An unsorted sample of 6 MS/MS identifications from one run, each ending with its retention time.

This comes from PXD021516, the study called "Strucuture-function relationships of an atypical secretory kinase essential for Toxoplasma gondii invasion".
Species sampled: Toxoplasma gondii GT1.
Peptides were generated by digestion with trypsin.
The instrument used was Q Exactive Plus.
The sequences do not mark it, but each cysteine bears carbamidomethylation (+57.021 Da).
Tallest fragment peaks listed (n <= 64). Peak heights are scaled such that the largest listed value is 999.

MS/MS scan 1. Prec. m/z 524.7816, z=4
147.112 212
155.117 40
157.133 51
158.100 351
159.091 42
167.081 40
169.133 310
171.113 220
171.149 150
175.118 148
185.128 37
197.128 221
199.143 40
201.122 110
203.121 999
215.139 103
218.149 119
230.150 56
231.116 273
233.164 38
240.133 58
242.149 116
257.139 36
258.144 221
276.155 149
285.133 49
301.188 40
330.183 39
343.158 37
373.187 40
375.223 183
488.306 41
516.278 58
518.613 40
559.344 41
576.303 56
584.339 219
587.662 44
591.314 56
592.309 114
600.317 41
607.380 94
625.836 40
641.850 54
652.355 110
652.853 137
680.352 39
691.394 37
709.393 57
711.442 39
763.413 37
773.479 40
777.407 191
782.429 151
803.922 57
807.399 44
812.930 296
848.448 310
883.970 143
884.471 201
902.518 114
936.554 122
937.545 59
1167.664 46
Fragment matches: 147.11 y1 | 157.13 int. AL-28 | 171.11 int. VA | 171.15 int. VV-28 | 185.13 int. AL | 197.13 int. LT-18 | 199.14 int. VV | 203.12 a2 | 215.14 int. LT | 231.12 b2 | 242.15 int. VAA | 258.14 y2-18 | 276.16 y2 | 330.18 b3 | 343.16 int. AGDV | 375.22 y3 | 488.31 y4 | 518.61 y14(3+) | 559.34 y5 | 584.34 y10(2+) | 600.32 b7 | 641.85 y11(2+) | 691.39 y12(2+) | 773.48 y7 | 777.41 y14(2+) | 803.92 y15-18(2+) | 812.93 y15(2+) | 848.45 y16(2+) | 883.97 y17(2+) | 884.47 y17(2+) M+1 | 902.52 y8 | 1167.66 y10
Proposed peptides: {"MVVAAAGDVDHKELTALVEK": "secure, 99%"}
tR = 40.7 min

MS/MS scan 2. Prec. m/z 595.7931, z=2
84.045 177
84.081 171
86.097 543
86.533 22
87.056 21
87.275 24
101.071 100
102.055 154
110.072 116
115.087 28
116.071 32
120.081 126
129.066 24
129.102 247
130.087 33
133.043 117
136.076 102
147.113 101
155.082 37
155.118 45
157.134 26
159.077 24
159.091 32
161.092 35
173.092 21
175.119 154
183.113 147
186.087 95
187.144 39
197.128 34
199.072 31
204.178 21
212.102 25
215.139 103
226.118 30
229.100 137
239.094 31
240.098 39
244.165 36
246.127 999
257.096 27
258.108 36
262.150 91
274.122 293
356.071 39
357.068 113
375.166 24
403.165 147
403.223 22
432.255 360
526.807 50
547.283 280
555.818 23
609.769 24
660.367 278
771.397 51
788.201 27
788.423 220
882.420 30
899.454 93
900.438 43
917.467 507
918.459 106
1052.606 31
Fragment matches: 84.05 imm(E-18) | 86.10 imm(L/I) | 101.07 imm(Q) | 102.06 imm(E) | 133.04 a1 | 175.12 y1 | 240.10 int. EQ-18 | 246.13 a2 | 258.11 int. EQ | 262.15 y2 | 274.12 b2 | 375.17 a3 | 403.17 b3 | 432.26 y4 | 547.28 y5 | 660.37 y6 | 771.40 y7-17 | 788.42 y7 | 899.45 y8-18 | 900.44 y8-17 | 917.47 y8
Proposed peptides: {"CLEQLDGLSR": "secure, 99%"}
tR = 35.9 min

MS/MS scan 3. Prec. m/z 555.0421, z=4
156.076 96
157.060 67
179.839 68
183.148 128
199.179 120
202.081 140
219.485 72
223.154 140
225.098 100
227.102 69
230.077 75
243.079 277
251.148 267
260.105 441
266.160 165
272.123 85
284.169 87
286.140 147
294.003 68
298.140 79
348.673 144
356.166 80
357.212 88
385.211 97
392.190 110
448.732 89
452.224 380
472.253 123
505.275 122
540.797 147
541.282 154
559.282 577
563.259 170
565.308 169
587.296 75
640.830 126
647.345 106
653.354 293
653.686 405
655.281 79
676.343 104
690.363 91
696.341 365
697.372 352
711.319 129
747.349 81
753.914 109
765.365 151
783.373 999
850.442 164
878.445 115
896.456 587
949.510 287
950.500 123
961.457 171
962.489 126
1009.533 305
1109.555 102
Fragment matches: 202.08 int. SN | 223.15 int. LH-28 | 225.10 int. SH | 243.08 b2-17 | 251.15 int. LH | 260.11 b2 | 266.16 y2-18 | 272.12 int. GDV | 284.17 y2 | 286.14 int. LGD | 348.67 y6(2+) | 356.17 b6(2+) | 392.19 y7(2+) | 448.73 y8(2+) | 452.22 int. SNLH | 472.25 y4 | 505.28 y9(2+) | 559.28 y5 | 640.83 y12(2+) | 653.35 y18(3+) | 653.69 y18(3+) M+1 | 696.34 y6 | 697.37 y13(2+) | 711.32 b6 | 753.91 y14(2+) | 765.37 y7-18 | 783.37 y7 | 878.45 y8-18 | 896.46 y8 | 1009.53 y9
Proposed peptides: {"MQSNLHILGDVLLSHSSTHK": "secure, 99%"}
tR = 49.7 min

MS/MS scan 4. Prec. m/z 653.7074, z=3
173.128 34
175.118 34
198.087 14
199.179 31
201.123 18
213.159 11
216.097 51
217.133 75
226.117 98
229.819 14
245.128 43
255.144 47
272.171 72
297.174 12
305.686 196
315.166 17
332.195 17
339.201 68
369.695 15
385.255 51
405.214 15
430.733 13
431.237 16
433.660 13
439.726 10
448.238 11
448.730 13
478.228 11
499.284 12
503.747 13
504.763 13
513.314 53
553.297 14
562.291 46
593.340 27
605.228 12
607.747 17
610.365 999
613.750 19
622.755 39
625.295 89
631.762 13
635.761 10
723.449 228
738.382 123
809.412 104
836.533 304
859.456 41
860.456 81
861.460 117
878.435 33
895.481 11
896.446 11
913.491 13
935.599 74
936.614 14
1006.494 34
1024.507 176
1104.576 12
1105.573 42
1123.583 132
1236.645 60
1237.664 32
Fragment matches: 175.12 y1 | 198.09 int. SQ-18 | 213.16 int. VL | 216.10 int. SQ | 226.12 int. PQ | 255.14 y2-17 | 272.17 y2 | 297.17 y5-17(2+) | 305.69 y5(2+) | 315.17 int. SQV | 332.20 int. AFL | 339.20 int. IPQ | 369.70 b6(2+) | 385.26 y3 | 405.21 b7(2+) | 439.73 b8-18(2+) | 448.73 b8(2+) | 478.23 b4 | 503.75 b9-18(2+) | 513.31 y4 | 562.29 b10(2+) | 593.34 y5-17 | 610.37 y5 | 625.30 b5 | 723.45 y6 | 738.38 b6 | 809.41 b7 | 836.53 y7 | 878.44 b8-18 | 896.45 b8 | 935.60 y8 | 1006.49 b9-18 | 1024.51 b9 | 1105.57 b10-18 | 1123.58 b10
Proposed peptides: {"KYDAFLASQVLIPQIPR": "secure, 99%"}
tR = 53.2 min

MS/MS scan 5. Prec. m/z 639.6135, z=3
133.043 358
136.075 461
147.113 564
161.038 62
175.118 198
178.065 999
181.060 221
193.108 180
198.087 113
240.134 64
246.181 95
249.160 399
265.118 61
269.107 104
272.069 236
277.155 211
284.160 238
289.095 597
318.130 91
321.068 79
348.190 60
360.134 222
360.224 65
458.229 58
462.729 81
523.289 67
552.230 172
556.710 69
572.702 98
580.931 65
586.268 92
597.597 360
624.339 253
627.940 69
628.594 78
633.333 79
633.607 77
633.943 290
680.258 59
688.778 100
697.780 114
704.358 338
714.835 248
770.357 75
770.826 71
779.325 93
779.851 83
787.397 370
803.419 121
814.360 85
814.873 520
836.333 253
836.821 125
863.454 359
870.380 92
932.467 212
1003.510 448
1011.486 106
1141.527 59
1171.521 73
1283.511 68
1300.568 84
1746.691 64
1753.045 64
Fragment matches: 133.04 a1 | 136.08 imm(Y) | 147.11 y1 | 246.18 y2 | 265.12 int. YT | 272.07 b2-17 | 289.10 b2 | 360.13 b3 | 360.22 y3 | 462.73 y7(2+) | 523.29 y4 | 556.71 b9-18(2+) | 586.27 y9(2+) | 624.34 y5 | 633.61 p-18(3+) | 633.94 p-17(3+) | 688.78 b11-18(2+) | 697.78 b11(2+) | 714.84 y11(2+) | 787.40 y6 | 814.87 y13(2+) | 836.33 b13(2+) | 870.38 y14-17(2+) | 1011.49 y8 | 1171.52 y9 | 1300.57 y10
Proposed peptides: {"CQAEKECSHYTYNVK": "secure, 99%"}
tR = 23.4 min

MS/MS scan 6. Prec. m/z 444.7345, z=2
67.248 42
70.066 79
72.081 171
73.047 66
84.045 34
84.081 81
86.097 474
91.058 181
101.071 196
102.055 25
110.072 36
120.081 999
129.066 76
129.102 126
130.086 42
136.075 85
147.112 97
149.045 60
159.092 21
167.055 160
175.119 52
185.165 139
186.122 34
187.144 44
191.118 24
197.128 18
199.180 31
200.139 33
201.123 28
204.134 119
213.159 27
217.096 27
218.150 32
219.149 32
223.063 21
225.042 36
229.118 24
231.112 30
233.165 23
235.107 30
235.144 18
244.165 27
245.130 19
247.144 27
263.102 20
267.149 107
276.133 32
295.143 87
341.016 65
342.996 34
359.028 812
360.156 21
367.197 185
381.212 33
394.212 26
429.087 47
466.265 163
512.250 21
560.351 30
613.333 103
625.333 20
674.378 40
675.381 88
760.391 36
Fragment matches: 72.08 imm(V) | 84.08 imm(K-17) | 101.07 a2 | 120.08 imm(F) | 129.07 b2 | 129.10 y1-18 | 130.09 y1-17 | 136.08 imm(Y) | 147.11 y1 | 186.12 y2-18 | 204.13 y2 | 276.13 b3 | 367.20 y3 | 394.21 int. FFV | 466.27 y4 | 613.33 y5
Proposed peptides: {"GAFFVYGK": "secure, 99%"}
tR = 38.8 min